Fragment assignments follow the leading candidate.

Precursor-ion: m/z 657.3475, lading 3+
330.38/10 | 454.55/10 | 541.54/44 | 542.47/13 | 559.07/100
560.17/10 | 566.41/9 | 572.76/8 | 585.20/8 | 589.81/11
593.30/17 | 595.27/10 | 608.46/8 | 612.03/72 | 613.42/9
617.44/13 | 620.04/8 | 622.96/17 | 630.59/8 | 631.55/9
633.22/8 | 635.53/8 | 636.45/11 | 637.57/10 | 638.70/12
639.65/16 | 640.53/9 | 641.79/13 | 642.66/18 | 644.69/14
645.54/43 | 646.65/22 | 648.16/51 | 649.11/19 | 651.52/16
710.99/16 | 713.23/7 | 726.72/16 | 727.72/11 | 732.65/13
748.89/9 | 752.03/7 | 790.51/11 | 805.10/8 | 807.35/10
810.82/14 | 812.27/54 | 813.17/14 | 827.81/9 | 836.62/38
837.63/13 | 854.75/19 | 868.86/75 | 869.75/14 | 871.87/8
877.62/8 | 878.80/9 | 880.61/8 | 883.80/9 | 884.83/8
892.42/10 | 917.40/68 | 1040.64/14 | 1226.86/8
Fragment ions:
b3-H2O: 330.38
y5: 541.54
y5+i: 542.47
y10²⁺: 559.07
y16³⁺: 612.03
b10²⁺: 622.96
b11-H2O²⁺: 642.66
y7: 726.72
y14²⁺: 812.27
b7-H2O: 836.62
b7-H2O+i: 837.63
b7: 854.75
y15²⁺: 868.86
y16²⁺: 917.40
b9-H2O: 1040.64
Best hit: HPLYEVDFGWGKPVAVR [0.99]
Chemical formula: C94H136N24O23
Theoretical neutral mass: 1969.0210 Da
Bond coverage: 6 of 16
Precursor neutral mass: 1969.021 Da
Order not fixed by the main ion series: Y4-D7, F8-W10, G11-K12, P13-R17

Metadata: Source species: Selaginella moellendorffii. The sample: run type: fraction series; material: green tissue; extract: native protein extract, size exclusion chromatography; fraction: SEC fraction 23. The protein sample was treated with trypsin for digestion. Measurements were performed with Orbitrap Fusion Lumos as the instrument. Fragments were measured at unit resolution, so match them within 0.5 m/z.